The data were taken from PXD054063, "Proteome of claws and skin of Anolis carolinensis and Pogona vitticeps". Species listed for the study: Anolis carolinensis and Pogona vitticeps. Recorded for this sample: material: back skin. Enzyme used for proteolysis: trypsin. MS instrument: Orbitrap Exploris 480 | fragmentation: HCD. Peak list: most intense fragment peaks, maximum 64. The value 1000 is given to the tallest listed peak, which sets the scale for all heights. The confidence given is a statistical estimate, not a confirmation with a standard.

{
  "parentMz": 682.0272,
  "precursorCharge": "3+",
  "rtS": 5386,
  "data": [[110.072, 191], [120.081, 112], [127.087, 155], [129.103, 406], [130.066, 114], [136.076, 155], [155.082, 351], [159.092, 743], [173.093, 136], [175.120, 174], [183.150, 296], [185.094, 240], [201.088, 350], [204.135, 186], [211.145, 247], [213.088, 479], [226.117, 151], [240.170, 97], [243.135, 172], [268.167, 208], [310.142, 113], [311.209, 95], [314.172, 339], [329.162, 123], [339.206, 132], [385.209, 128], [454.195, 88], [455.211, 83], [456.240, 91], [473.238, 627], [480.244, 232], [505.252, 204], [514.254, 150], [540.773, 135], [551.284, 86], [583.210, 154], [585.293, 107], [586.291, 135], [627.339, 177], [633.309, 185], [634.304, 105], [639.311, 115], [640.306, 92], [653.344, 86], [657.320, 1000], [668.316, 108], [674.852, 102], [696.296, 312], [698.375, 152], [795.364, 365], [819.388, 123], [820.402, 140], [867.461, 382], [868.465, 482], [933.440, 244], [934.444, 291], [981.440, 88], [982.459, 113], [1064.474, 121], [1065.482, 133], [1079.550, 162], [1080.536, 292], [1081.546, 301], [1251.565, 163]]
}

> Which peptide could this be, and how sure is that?
AELEALAPGLPDPLPSPGDGK, 99%

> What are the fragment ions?
129.10: y1-H2O, 173.09: a2, 201.09: b2, 204.14: y2, 268.17: internal PGL, 310.14: internal PDP, 314.17: b3, 329.16: y7++, 339.21: internal LAPG, 385.21: internal EALA, 454.20: internal PSPGD, 473.24: y5, 480.24: internal PGLPD, 514.25: b5, 627.34: b6, 639.31: y7-H2O, 657.32: y7, 698.38: b7, 867.46: y9, 1079.55: y11